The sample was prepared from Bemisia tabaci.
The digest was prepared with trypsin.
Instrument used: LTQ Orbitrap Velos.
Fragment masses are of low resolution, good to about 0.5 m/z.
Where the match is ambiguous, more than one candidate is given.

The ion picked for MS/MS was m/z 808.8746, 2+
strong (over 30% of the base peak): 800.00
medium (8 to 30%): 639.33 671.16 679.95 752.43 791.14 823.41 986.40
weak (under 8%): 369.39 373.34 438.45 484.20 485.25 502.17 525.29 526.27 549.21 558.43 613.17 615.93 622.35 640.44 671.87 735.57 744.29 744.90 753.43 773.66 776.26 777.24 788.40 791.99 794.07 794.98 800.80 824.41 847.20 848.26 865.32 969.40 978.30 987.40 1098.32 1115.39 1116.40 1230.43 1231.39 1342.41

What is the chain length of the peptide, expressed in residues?
The peptide has 13 residues.

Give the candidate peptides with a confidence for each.
EEQDEYALNSYKK
P(correct): 0.99

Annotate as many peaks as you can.
prec-H2O++ 800.00
y8 986.40
y7 823.41
y11-H2O++ or y11-NH3++ 671.16
y6 752.43
y5 639.33
y11++ 679.95
y9 1115.39
y8 isotope 987.40
y10 1230.43
b4-H2O 484.20
b5-H2O 613.17
y7 isotope 824.41
b6 794.07
b6-H2O 776.26
y9 isotope 1116.40
y9++ 558.43
y10 isotope 1231.39
y4 525.29
y6 isotope 753.43
b7-H2O 847.20
y12++ 744.29
y10++ 615.93
y5 isotope 640.44
b6 isotope 794.98
b8 978.30
y4 isotope 526.27

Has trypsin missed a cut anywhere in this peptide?
Cleavage did not occur after K12; the total is 1.

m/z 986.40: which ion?
That peak, m/z 986.40, is y8: the last 8 residues (YALNSYKK), charge 1+.